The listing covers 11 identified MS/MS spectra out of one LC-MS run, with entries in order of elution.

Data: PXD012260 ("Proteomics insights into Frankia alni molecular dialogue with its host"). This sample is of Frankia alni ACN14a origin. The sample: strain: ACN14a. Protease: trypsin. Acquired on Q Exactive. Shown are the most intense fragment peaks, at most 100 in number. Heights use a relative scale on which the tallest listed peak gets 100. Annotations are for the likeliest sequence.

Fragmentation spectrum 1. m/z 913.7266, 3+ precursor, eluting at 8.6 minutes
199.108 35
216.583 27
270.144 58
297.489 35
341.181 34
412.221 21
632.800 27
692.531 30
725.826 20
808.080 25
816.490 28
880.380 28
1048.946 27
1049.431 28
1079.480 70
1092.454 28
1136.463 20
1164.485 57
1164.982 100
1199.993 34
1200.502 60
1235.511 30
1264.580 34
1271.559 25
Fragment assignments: b2 (199.108) | b3 (270.144) | b4 (341.181) | b5 (412.221) | y17²⁺ (632.800) | y19²⁺ (725.826) | y27²⁺ (1048.946) | y15 (1079.480) | y28²⁺ (1092.454) | y30²⁺ (1164.485) | y30²⁺ M+1 (1164.982) | y31²⁺ (1199.993) | y31²⁺ M+1 (1200.502) | y32²⁺ (1235.511) | y17 (1264.580)
Best candidate: TPAAAGSSGGSGSADDADGKGAGSGGSGSGGSGGK - good, 90%
Precursor error: -1.2 ppm | Backbone bonds with an ion: 9 of 34 | Protein: Cytochrome bc1 complex Rieske iron-sulfur subunit (FRAAL1604, Q0RQB7) | Taxon: Frankia alni

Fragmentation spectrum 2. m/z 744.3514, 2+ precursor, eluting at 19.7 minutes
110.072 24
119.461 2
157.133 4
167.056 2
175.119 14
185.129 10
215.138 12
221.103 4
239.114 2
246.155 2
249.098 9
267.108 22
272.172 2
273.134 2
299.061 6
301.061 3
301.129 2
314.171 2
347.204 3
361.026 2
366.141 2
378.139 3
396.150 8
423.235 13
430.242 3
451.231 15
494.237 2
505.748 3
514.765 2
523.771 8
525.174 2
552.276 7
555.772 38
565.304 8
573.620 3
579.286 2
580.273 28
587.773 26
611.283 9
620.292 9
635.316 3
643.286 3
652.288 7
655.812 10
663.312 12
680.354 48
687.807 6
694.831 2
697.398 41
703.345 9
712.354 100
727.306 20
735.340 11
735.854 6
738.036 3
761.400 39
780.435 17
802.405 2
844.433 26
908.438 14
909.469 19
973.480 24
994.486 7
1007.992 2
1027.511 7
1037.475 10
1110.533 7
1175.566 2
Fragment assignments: Imm-H (110.072) | a2 (157.133) | y1 (175.119) | b2 (185.129) | b3 (314.171) | y3 (347.204) | int(EHE-H2O) (378.139) | int(EHE) (396.150) | a4 (423.235) | y4-CH4SO (430.242) | b4 (451.231) | y4 (494.237) | a5 (552.276) | y10-CH4SO²⁺ (555.772) | b5 (580.273) | y10²⁺ (587.773) | y11-CH4SO²⁺ (620.292) | y11-H2O²⁺ (643.286) | y11²⁺ (652.288) | y12-CH4SO²⁺ (655.812) | b6-CH4SO (663.312) | y12²⁺ (687.807) | y7-CH4SO (697.398) | prec-CH4SO²⁺ (712.354) | b6 (727.306) | prec-H2O²⁺ (735.340) | y7 (761.400) | y8-CH4SO (844.433) | y8 (908.438) | y9-CH4SO (973.480) | y9 (1037.475) | y10-CH4SO (1110.533)
Best candidate: LAEHEM[Oxidation]PGLM[Oxidation]ATR - firm, 99%
Precursor error: -1.7 ppm | Backbone bonds with an ion: 9 of 12 | Protein: Adenosylhomocysteinase (ahcY, Q0RAY6) | Taxon: Frankia alni

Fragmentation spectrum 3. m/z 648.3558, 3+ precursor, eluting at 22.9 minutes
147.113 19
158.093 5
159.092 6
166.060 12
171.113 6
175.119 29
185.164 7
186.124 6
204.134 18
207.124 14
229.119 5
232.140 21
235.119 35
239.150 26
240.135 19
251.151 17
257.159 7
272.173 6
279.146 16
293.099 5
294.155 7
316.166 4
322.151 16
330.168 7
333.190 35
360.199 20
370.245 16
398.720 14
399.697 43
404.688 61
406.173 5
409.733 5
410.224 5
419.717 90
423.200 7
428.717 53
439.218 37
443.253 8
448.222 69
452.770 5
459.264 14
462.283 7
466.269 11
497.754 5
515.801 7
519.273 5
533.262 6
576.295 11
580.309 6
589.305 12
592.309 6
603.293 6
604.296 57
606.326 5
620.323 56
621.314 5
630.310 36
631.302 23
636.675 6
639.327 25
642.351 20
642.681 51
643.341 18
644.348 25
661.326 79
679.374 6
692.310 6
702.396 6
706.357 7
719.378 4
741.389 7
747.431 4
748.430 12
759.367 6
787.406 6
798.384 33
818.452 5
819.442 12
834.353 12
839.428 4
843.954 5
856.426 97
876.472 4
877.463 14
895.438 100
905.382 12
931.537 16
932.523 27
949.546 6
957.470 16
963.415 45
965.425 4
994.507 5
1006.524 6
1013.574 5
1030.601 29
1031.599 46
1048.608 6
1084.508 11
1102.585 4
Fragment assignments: y1 (147.113) | y2-H2O (186.124) | y2 (204.134) | int(PH-CO) (207.124) | int(DL) (229.119) | int(PH) (235.119) | b2-H2O (239.150) | b2-NH3 (240.135) | int(LH) (251.151) | b2 (257.159) | int(TDL) (330.168) | b3 (370.245) | y10²⁺ (399.697) | b7-H2O²⁺ (409.733) | b7-NH3²⁺ (410.224) | y11-H2O²⁺ (439.218) | int(TDLL) (443.253) | y11²⁺ (448.222) | b8-H2O²⁺ (466.269) | y12²⁺ (497.754) | b9-H2O²⁺ (515.801) | y7 (533.262) | prec-H2O³⁺ (642.351) | prec-NH3³⁺ (642.681) | y9 (661.326) | b6-NH3 (706.357) | y17²⁺ (787.406) | y10 (798.384) | b7-H2O (818.452) | b7-NH3 (819.442) | y18²⁺ (843.954) | y11 (895.438) | b8-H2O (931.537) | b8-NH3 (932.523) | b8 (949.546) | y12 (994.507) | b9-H2O (1030.601) | b9 (1048.608)
Best candidate: QKLHTDLLVPHGAGGSGAGK - firm, 99%
Precursor error: +3.7 ppm | Backbone bonds with an ion: 9 of 19 | Protein: Glycosyltransferase 2-like domain-containing protein (FRAAL6262, Q0RCE0) | Taxon: Frankia alni

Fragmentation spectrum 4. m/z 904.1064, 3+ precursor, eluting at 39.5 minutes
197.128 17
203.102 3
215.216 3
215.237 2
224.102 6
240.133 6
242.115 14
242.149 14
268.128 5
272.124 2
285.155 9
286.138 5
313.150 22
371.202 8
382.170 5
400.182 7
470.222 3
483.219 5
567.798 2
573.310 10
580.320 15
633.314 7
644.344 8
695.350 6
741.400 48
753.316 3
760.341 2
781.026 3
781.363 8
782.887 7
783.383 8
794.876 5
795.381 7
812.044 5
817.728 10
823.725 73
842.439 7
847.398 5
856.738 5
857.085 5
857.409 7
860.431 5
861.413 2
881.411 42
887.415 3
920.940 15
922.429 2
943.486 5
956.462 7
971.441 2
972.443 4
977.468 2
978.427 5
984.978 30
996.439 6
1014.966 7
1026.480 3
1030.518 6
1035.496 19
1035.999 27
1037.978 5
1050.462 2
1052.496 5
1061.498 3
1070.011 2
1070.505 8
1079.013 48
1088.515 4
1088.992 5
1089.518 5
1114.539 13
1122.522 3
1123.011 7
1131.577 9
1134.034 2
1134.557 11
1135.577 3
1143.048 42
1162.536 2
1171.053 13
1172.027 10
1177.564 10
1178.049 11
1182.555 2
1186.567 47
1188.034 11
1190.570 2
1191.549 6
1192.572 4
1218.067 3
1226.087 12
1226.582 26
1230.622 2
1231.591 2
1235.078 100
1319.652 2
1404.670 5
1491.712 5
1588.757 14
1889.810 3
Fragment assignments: int(VP) (197.128) | int(PSG-H2O) (224.102) | int(PSG) (242.115) | b3 (242.149) | int(PSGA) (313.150) | int(PSGAS) (400.182) | y5 (580.320) | y11²⁺ (633.314) | y6 (695.350) | y14²⁺ (782.887) | y14²⁺ M+1 (783.383) | y24³⁺ (823.725) | y15²⁺ (847.398) | y8 (881.411) | y16²⁺ (920.940) | y17²⁺ (956.462) | y9-H2O (978.427) | y18²⁺ (984.978) | y9 (996.439) | y19-H2O²⁺ (1026.480) | y19²⁺ (1035.496) | y19²⁺ M+1 (1035.999) | y20-H2O²⁺ (1070.011) | y20-NH3²⁺ (1070.505) | y20²⁺ (1079.013) | y21²⁺ (1114.539) | y22-H2O²⁺ (1134.034) | y22²⁺ (1143.048) | y23-H2O²⁺ (1177.564) | y23-NH3²⁺ (1178.049) | y23²⁺ (1186.567) | y24-H2O²⁺ (1226.087) | y24-NH3²⁺ (1226.582) | y24²⁺ (1235.078)
Best candidate: AAVPSGASTGAFEAVELRDGEDRYGGK - firm, 99%
Precursor error: -0.8 ppm | Backbone bonds with an ion: 16 of 26 | Protein: Enolase (eno, Q0RCG8) | Taxon: Frankia alni

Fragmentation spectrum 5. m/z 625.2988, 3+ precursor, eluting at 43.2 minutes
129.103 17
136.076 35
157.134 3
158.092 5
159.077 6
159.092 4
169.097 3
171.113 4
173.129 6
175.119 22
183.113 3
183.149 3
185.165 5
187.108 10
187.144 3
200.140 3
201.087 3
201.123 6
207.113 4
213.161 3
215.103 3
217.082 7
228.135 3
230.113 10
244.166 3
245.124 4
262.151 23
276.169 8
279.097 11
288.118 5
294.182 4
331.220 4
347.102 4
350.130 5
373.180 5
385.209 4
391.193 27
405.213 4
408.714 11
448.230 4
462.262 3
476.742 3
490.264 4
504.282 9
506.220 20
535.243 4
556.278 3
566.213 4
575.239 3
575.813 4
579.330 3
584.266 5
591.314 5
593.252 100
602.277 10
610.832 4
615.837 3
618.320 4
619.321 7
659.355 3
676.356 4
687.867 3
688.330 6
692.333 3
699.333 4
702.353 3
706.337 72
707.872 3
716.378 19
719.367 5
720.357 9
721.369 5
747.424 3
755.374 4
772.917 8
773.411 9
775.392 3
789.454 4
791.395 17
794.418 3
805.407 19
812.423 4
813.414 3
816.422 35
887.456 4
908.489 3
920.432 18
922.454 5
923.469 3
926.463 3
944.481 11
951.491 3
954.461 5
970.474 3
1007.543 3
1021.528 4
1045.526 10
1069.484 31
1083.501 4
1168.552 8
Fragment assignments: Imm-Y (136.076) | y1-NH3 (158.092) | int(VS-H2O) (169.097) | int(LS-CO) (173.129) | y1 (175.119) | int(LS-H2O) (183.113) | int(VL-CO) (185.165) | int(VS) (187.108) | int(EA) (201.087) | int(LS) (201.123) | int(VL) (213.161) | int(DV) (215.103) | int(SE) (217.082) | y2-NH3 (245.124) | y2 (262.151) | b2 (276.169) | int(YD) (279.097) | int(SEA) (288.118) | y3-H2O (373.180) | y3 (391.193) | b3 (405.213) | b4 (504.282) | y4 (506.220) | b9²⁺ (535.243) | y5-H2O (575.239) | b5 (591.314) | y5 (593.252) | y6-H2O (688.330) | b6-H2O (702.353) | y6 (706.337) | b6 (720.357) | b7 (791.395) | y7 (805.407) | y8 (920.432) | a8 (926.463) | b8 (954.461) | b9 (1069.484) | y9 (1083.501) | b10 (1168.552)
Best candidate: FKEVSEAYDVLSDESR - firm, 98%
Precursor error: +0.2 ppm | Backbone bonds with an ion: 14 of 15 | Protein: Chaperone protein DnaJ (dnaJ, Q0RBC2) | Taxon: Frankia alni

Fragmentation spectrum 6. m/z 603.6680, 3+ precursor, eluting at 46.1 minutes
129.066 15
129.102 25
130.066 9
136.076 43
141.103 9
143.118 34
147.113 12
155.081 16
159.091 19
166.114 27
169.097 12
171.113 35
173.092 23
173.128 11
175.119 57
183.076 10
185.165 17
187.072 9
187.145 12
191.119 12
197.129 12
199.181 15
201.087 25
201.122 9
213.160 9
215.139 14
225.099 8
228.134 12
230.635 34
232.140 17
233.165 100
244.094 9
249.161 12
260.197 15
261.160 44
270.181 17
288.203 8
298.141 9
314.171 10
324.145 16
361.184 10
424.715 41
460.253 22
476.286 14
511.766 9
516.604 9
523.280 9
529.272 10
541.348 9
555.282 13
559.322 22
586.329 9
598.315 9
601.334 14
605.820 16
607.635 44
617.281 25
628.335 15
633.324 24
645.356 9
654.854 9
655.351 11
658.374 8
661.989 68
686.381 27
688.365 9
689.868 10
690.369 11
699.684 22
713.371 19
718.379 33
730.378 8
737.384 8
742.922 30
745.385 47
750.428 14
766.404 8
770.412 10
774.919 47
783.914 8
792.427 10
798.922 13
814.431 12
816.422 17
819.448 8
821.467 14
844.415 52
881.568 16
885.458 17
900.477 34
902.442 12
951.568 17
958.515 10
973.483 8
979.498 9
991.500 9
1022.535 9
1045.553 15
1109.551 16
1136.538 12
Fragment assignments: y1 (175.119) | int(GLG) (228.134) | a2 (233.165) | b2 (261.160) | int(LGV) (270.181) | y2 (288.203) | int(AEL) (314.171) | y8²⁺ (511.766) | y9-CH4SO²⁺ (523.280) | y9²⁺ (555.282) | y11²⁺ (633.324) | y13-CH4SO²⁺ (686.381) | y12²⁺ (689.868) | y12²⁺ M+1 (690.369) | y13²⁺ (718.379) | y14-CH4SO²⁺ (742.922) | y6-CH4SO (750.428) | y14-NH3²⁺ (766.404) | y14²⁺ (774.919) | y6 (814.431) | y7-CH4SO (821.467) | y7 (885.458) | y8 (1022.535) | y9-CH4SO (1045.553) | y9 (1109.551)
Best candidate: FLLGLGVSHAELM[Oxidation]HIR - firm, 99%
Precursor error: +3.0 ppm | Backbone bonds with an ion: 10 of 15 | Protein: Luciferase-like domain-containing protein (FRAAL0072, Q0RUI5) | Taxon: Frankia alni

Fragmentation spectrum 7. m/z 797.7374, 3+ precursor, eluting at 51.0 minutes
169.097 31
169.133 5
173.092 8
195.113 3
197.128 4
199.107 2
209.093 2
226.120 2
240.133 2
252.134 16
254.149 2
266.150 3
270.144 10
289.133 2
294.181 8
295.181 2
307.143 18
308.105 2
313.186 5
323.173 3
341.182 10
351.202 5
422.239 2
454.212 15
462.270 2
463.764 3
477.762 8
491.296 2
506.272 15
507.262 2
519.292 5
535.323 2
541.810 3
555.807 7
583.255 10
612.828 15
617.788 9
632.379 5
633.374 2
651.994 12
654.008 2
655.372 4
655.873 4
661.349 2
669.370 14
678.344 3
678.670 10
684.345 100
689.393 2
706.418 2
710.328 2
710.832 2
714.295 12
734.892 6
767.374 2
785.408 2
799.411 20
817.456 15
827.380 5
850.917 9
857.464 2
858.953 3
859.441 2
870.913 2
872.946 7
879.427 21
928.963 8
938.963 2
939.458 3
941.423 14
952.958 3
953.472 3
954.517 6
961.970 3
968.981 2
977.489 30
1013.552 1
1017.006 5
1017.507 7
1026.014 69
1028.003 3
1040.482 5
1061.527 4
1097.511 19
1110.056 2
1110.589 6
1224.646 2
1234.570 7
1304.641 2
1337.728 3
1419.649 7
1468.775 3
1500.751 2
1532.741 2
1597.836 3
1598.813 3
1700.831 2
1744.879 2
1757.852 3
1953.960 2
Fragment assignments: int(PA) (169.097) | int(PV-CO) (169.133) | b2 (173.092) | int(PP) (195.113) | int(PV) (197.128) | int(TP) (199.107) | int(GPA) (226.120) | b3-H2O (252.134) | int(PVG) (254.149) | int(PAP) (266.150) | b3 (270.144) | y2-H2O (289.133) | int(PPV) (294.181) | y2 (307.143) | int(FC[Carbamidomethyl]) (308.105) | a4 (313.186) | b4-H2O (323.173) | b4 (341.182) | int(PPVG) (351.202) | int(PVGPA) (422.239) | y3 (454.212) | int(PAPPV) (462.270) | int(PAPPVG) (519.292) | int(PVGPAL) (535.323) | y4 (583.255) | y10²⁺ (617.788) | y12²⁺ (710.328) | y12²⁺ M+1 (710.832) | y5 (714.295) | y6 (827.380) | y15²⁺ (850.917) | y16-NH3²⁺ (870.913) | y16²⁺ (879.427) | y17²⁺ (928.963) | y7 (941.423) | y18-NH3²⁺ (968.981) | y18²⁺ (977.489) | y19-H2O²⁺ (1017.006) | y19-NH3²⁺ (1017.507) | y19²⁺ (1026.014) | y8 (1040.482) | y20²⁺ (1061.527) | y9 (1097.511) | y21²⁺ (1110.056) | y10 (1234.570) | y12 (1419.649) | y13 (1532.741) | y15 (1700.831) | y16 (1757.852) | y18 (1953.960)
Best candidate: ATPAPPVGPALGQHGVNIMEFC[Carbamidomethyl]K - firm, 99%
Precursor error: +1.2 ppm | Backbone bonds with an ion: 18 of 22 | Protein: Large ribosomal subunit protein uL11 (rplK, Q0RRT6) | Taxon: Frankia alni

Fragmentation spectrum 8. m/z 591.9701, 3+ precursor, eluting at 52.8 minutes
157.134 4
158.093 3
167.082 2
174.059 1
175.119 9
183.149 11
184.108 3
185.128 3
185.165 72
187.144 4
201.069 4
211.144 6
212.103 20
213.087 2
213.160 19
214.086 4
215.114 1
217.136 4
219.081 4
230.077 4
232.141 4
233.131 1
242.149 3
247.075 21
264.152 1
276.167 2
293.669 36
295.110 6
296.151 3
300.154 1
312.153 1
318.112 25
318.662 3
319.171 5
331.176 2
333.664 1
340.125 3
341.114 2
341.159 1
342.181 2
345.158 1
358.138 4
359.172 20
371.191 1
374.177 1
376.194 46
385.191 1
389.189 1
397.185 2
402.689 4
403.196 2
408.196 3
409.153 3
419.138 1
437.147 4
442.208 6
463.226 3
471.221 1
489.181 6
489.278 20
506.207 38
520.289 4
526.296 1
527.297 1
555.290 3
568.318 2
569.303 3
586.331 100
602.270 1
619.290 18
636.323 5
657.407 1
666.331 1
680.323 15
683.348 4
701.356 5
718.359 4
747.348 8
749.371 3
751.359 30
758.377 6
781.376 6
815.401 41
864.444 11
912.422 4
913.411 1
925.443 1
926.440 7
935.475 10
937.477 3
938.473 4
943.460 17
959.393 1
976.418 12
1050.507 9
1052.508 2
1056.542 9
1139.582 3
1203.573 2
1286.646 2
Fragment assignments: y1-NH3 (158.093) | y1 (175.119) | int(IP-CO) (183.149) | int(PN-CO) (184.108) | a2 (185.165) | int(IP) (211.144) | int(PN) (212.103) | int(DP) (213.087) | b2 (213.160) | y2-NH3 (215.114) | int(GGD) (230.077) | y2 (232.141) | int(IQ) (242.149) | y6²⁺ (293.669) | int(FM[Oxidation]) (295.110) | y3 (319.171) | y7-H2O²⁺ (342.181) | int(QGGD) (358.138) | int(PNF) (359.172) | y4 (376.194) | int(FM[Oxidation]I) (408.196) | int(NFM[Oxidation]) (409.153) | y10-H2O²⁺ (463.226) | y5 (489.278) | int(PNFM[Oxidation]) (506.207) | y6-H2O (568.318) | y6-NH3 (569.303) | y6 (586.331) | int(PNFM[Oxidation]I) (619.290) | y7-H2O (683.348) | y7 (701.356) | b6 (718.359) | int(PNFM[Oxidation]IQ) (747.348) | y15-CH4SO²⁺ (749.371) | y8 (758.377) | y15²⁺ (781.376) | y9 (815.401) | y10-H2O (925.443) | y10-NH3 (926.440) | y10 (943.460) | y11 (1056.542) | y12-CH4SO (1139.582) | y12 (1203.573) | y13-CH4SO (1286.646)
Best candidate: VIPNFM[Oxidation]IQGGDPLGSGR - firm, 99%
Precursor error: +0.3 ppm | Backbone bonds with an ion: 13 of 16 | Protein: Peptidyl-prolyl cis-trans isomerase (fkpA, Q0RB00) | Taxon: Frankia alni

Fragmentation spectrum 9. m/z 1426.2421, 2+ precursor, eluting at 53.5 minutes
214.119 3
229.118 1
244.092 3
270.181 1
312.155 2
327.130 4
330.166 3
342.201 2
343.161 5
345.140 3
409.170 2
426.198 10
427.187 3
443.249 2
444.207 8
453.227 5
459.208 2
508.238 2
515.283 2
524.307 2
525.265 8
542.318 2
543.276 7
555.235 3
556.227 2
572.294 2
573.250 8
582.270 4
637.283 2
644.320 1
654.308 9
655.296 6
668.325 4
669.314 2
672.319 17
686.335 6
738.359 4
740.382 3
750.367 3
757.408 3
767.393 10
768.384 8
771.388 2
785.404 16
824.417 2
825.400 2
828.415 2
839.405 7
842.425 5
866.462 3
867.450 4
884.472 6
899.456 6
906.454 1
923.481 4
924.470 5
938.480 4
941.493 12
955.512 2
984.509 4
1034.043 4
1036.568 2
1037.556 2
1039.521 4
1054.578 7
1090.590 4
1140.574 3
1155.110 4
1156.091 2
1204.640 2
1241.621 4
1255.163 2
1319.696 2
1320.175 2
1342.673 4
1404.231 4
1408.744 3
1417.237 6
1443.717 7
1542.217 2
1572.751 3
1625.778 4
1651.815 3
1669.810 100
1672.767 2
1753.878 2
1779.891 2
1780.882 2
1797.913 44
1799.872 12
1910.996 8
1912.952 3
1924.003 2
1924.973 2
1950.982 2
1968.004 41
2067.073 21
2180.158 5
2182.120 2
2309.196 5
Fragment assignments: b2 (214.119) | int(VE) (229.118) | int(NE) (244.092) | int(IVG) (270.181) | int(ETV-H2O) (312.155) | int(NET-H2O) (327.130) | int(ETV) (330.166) | int(VEI) (342.201) | b3 (343.161) | int(NET) (345.140) | b4-H2O (426.198) | b4-NH3 (427.187) | int(TVEI) (443.249) | b4 (444.207) | y3 (453.227) | int(ETVE) (459.208) | a5 (515.283) | b5-H2O (525.265) | b5 (543.276) | y4 (582.270) | a6 (644.320) | b6-H2O (654.308) | b6-NH3 (655.296) | b6 (672.319) | y6 (738.359) | a7 (757.408) | b7-H2O (767.393) | b7-NH3 (768.384) | b7 (785.404) | y7 (839.405) | b8-H2O (866.462) | b8-NH3 (867.450) | b8 (884.472) | y16²⁺ (899.456) | b9-H2O (923.481) | b9-NH3 (924.470) | y8 (938.480) | b9 (941.493) | y18²⁺ (984.509) | y19²⁺ (1034.043) | b10-H2O (1036.568) | b10-NH3 (1037.556) | y9 (1039.521) | b10 (1054.578) | y20²⁺ (1090.590) | y10 (1140.574) | y21²⁺ (1155.110) | y22²⁺ (1204.640) | y11 (1241.621) | y23²⁺ (1255.163) | y24²⁺ (1319.696) | y12 (1342.673) | prec-H2O²⁺ (1417.237) | y13 (1443.717) | y14 (1572.751) | y15-H2O (1651.815) | y15 (1669.810) | y16-H2O (1779.891) | y16-NH3 (1780.882) | y16 (1797.913) | y17 (1910.996) | y18-NH3 (1950.982) | y18 (1968.004) | y19 (2067.073) | y20 (2180.158) | y21 (2309.196)
Best candidate: VNETVEIVGIKPETTTTTVTGVEMFR - firm, 99%
Precursor error: +0.4 ppm | Backbone bonds with an ion: 21 of 25 | Protein: Elongation factor Tu (tuf, Q0RRS3) | Taxon: Frankia alni

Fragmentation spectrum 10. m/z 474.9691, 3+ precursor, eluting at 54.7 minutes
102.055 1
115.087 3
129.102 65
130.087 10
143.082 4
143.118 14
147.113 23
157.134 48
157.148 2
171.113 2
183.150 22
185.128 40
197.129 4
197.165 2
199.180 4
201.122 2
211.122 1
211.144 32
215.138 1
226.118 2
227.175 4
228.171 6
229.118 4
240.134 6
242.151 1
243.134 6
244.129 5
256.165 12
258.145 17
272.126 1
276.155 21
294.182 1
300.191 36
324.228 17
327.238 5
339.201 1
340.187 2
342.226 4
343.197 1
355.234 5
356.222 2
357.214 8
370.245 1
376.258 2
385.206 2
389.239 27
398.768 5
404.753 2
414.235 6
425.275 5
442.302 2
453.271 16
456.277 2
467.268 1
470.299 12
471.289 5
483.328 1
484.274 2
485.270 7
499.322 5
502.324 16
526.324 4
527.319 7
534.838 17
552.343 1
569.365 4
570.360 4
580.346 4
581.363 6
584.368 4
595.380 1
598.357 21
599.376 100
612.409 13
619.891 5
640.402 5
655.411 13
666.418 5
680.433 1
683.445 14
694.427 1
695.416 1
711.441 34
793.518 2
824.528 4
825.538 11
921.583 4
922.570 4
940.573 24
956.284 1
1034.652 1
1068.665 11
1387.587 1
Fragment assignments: Imm-E (102.055) | int(AA-CO) (115.087) | y1-H2O (129.102) | y1-NH3 (130.087) | int(AA) (143.082) | int(AV-CO) (143.118) | y1 (147.113) | a2 (157.134) | int(AV) (171.113) | int(LP-CO) (183.150) | b2 (185.128) | int(LL-CO) (199.180) | int(DL-CO) (201.122) | int(LP) (211.144) | int(LE-CO) (215.138) | int(LL) (227.175) | a3 (228.171) | int(DL) (229.118) | int(AAV) (242.151) | int(LE) (243.134) | int(KD) (244.129) | b3 (256.165) | y2-H2O (258.145) | y2 (276.155) | y5²⁺ (300.191) | int(LLP) (324.228) | a4 (327.238) | int(VKD) (343.197) | b4 (355.234) | b7²⁺ (356.222) | int(KDL) (357.214) | int(AAVK) (370.245) | y3 (389.239) | int(AVKD) (414.235) | int(PLLE) (453.271) | int(KDLL) (470.299) | b5 (483.328) | y4 (502.324) | y9-NH3²⁺ (526.324) | y9²⁺ (534.838) | a6 (570.360) | b6-H2O (580.346) | y5-H2O (581.363) | y10²⁺ (584.368) | b6 (598.357) | y5 (599.376) | y11²⁺ (619.891) | y12²⁺ (655.411) | a7 (683.445) | b7 (711.441) | b8 (824.528) | y7 (825.538) | b9 (921.583) | y8-H2O (922.570) | y8 (940.573) | b10 (1034.652) | y9 (1068.665)
Best candidate: IAAVKDLLPLLEK - firm, 99%
Precursor error: -0.2 ppm | Backbone bonds with an ion: 12 of 12

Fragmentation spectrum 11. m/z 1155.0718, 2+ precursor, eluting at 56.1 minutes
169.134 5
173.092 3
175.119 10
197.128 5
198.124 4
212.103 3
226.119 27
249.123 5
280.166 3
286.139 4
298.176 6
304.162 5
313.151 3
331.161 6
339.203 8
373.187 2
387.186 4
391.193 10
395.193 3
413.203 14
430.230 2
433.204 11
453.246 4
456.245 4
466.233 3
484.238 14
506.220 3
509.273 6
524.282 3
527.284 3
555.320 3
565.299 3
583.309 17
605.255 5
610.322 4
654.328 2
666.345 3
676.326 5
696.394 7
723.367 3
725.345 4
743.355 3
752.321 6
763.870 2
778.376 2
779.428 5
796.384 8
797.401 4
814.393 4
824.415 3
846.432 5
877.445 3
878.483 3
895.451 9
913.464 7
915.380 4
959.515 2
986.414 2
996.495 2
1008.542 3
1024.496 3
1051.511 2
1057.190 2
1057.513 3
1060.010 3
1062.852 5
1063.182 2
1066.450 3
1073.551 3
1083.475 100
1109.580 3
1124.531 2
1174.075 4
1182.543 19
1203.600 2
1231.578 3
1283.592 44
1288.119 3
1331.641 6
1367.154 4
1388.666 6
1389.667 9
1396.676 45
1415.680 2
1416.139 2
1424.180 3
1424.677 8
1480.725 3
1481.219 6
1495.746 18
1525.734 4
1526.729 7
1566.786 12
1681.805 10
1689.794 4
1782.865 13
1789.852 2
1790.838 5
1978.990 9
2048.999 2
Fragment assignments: int(PV-CO) (169.134) | b2 (173.092) | y1 (175.119) | int(PV) (197.128) | b3-H2O (212.103) | int(TPV-H2O) (280.166) | int(DAV) (286.139) | int(TPV) (298.176) | y2 (304.162) | b4-H2O (313.151) | b4 (331.161) | int(VTDA) (387.186) | int(PVTD) (413.203) | y3 (433.204) | int(PVTDA) (484.238) | b6-H2O (509.273) | b6 (527.284) | int(PVTDAV) (583.309) | y5 (605.255) | b7-H2O (610.322) | b8-H2O (725.345) | b8 (743.355) | y6 (752.321) | b9-H2O (796.384) | b9 (814.393) | b10-H2O (895.451) | b10 (913.464) | y7 (915.380) | y8 (986.414) | b11-H2O (1008.542) | y9-NH3 (1066.450) | y9 (1083.475) | b12-H2O (1109.580) | y10 (1182.543) | y11 (1283.592) | y12 (1396.676) | y13 (1495.746) | y14 (1566.786) | y15 (1681.805) | y16 (1782.865) | y18 (1978.990)
Best candidate: ATGTPVTDAVITVPAYFGDEER - firm, 99%
Precursor error: +2.9 ppm | Backbone bonds with an ion: 17 of 21 | Protein: Uncharacterized protein (FRAAL5893, Q0RDF1) | Taxon: Frankia alni
Probable second peptide in the scan: EFPQLNASLDVEAGTVTYHGEENLGIAVDSER/3 at m/z 1154.22, with y3 (391.193) | y4 (506.220) | y6 (676.326) | y8 (846.432) | y9 (959.515) | y12 (1331.641) | y13 (1388.666) | y14 (1525.734)